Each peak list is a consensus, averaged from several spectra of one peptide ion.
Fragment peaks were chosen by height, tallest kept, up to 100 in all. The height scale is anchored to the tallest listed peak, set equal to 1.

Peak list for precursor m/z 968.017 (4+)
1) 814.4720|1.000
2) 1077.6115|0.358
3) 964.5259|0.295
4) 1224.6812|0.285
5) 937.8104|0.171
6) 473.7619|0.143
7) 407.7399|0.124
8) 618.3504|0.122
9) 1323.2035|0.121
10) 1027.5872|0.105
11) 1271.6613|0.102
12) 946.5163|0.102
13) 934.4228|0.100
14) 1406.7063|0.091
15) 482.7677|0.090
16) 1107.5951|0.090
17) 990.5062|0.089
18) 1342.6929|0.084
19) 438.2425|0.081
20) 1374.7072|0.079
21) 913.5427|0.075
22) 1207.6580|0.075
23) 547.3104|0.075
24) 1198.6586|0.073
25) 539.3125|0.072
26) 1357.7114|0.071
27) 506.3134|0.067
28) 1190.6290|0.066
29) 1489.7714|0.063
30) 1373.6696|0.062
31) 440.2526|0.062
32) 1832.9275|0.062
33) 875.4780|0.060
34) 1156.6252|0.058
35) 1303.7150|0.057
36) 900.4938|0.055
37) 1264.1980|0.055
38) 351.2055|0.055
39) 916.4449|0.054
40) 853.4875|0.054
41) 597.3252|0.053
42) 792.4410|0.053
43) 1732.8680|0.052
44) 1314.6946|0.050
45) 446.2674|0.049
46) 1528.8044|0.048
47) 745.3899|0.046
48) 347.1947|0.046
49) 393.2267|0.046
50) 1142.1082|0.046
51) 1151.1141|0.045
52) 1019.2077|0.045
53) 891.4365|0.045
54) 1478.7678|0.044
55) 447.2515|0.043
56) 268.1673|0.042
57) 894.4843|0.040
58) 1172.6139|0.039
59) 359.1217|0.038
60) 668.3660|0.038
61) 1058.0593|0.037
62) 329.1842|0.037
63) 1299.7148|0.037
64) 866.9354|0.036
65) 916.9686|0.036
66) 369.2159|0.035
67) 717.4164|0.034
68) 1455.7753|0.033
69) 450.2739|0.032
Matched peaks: 347.1947 y3, 446.2674 y4, 547.3104 y5, 618.3504 y6, 717.4164 y7, 814.4720 y8, 407.7399 y8++, 913.5427 y9, 1027.5872 y10, 1156.6252 y11, 1271.6613 y12, 1342.6929 y13, 1455.7753 y14, 1323.2035 y27++, 393.2267 b4, 506.3134 b5, 792.4410 b9, 447.2515 b10++, 964.5259 b11, 482.7677 b11++, 1077.6115 b12, 539.3125 b12++, 1224.6812 b13, 1058.0593 b23++, 1107.5951 b24++, 1151.1141 b25++, 1207.6580 b26++, 1264.1980 b27++, 1299.7148 b28++, 1478.7678 b31++, 1019.2077 b32+++, 329.1842 y3-H2O, 1314.6946 y27-NH3++, 875.4780 b10-H2O, 438.2425 b10-H2O++, 946.5163 b11-H2O, 473.7619 b11-H2O++, 1303.7150 b14-H2O, 1142.1082 b25-H2O++, 1198.6586 b26-H2O++, 268.1673 PVA internal, 359.1217 DEN internal, 369.2159 PVAT internal, 597.3252 PVATVE internal
ID: AIAHLGGTATAIFPAGGATGEHLVSLLADENVPVATVEAK
Confidence in the match: almost certain
Runners-up: none in contention
PTMs: none
Monoisotopic mass: 3868.0371 Da
Backbone bonds with an ion: 22 of 39
Order not fixed by the main ion series: A1-H4, G6-A9, P14-L23, E38-K40

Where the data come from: The material is from Escherichia coli. Fragmented by HCD.